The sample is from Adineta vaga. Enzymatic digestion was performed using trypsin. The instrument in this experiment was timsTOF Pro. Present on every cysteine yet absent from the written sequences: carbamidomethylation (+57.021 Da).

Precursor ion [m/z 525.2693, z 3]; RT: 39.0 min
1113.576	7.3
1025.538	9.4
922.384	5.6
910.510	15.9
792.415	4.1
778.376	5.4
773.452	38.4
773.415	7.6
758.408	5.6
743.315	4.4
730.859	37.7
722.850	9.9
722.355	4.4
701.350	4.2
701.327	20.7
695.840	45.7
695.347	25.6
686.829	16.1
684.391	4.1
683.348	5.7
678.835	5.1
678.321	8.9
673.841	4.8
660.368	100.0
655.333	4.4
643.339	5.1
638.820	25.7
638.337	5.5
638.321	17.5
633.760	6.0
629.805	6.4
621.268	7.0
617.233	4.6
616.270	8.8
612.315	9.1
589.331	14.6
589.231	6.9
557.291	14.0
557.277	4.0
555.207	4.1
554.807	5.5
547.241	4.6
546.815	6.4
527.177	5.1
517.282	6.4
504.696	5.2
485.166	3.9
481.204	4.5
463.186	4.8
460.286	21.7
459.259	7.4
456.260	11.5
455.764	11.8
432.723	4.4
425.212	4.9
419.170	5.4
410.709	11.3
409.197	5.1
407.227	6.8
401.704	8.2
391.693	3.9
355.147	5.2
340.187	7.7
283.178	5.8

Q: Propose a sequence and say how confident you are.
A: LANYSDHLAESVVR
Assignment confidence: 99%

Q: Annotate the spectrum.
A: 455.764 y8++, 460.286 y4, 589.331 y5, 629.805 y11-NH3++, 638.321 y11++, 638.820 y11++ M+1, 643.339 y6-NH3, 660.368 y6, 686.829 y12-NH3++, 695.347 y12++, 730.859 y13++, 773.452 y7, 910.510 y8, 1025.538 y9